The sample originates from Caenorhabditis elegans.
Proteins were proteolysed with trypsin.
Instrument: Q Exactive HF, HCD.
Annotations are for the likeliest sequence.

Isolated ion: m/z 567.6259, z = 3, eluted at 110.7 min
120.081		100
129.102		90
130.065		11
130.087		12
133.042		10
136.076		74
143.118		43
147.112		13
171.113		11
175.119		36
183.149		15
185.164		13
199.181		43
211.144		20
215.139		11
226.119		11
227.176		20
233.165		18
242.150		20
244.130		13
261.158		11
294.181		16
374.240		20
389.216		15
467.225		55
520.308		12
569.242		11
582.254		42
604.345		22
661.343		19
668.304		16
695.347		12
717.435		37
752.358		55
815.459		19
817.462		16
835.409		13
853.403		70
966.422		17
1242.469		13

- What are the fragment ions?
  136.076: imm. Y | 853.403: y7 | 467.225: y3 | 752.358: y6 | 143.118: int. GL-CO | 582.254: y4 | 717.435: b7 | 175.119: y1 | 604.345: b6 | 226.119: b3-NH3 | 171.113: int. GL

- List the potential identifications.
  GKGVYVLMTGLDYER - almost certain, 98%